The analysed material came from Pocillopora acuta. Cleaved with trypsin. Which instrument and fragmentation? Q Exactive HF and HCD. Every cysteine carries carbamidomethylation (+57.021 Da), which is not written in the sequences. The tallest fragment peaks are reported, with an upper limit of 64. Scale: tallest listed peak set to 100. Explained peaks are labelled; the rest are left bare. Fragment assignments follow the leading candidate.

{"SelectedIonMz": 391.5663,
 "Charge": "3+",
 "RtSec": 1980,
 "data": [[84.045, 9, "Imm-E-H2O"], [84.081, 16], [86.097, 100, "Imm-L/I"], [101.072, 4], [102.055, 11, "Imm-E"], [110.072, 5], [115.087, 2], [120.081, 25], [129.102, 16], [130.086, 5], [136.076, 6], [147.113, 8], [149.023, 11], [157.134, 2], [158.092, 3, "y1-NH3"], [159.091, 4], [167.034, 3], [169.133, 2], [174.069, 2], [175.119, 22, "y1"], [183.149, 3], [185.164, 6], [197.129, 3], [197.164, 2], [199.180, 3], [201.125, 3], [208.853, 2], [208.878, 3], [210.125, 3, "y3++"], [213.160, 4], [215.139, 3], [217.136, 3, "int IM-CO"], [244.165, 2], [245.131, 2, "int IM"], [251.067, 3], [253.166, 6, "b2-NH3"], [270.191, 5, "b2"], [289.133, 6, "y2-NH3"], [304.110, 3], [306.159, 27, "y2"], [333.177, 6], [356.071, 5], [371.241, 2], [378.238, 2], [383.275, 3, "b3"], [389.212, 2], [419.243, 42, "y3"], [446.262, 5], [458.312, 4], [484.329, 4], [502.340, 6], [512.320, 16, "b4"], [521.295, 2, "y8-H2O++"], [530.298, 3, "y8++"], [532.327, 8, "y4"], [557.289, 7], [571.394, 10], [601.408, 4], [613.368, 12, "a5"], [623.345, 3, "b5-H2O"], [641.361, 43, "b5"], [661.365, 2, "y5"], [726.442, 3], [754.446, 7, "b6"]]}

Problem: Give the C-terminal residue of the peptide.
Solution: Arginine, i.e. R.

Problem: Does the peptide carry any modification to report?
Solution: No, nothing to report.

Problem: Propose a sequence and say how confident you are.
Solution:
#1 IRLEEIIMR, 99%
Likely interfering peptide: KLFLVQLGEK (3+), giving y1 147.113, y3 333.177, y4 446.262, b4 502.340, b5 601.408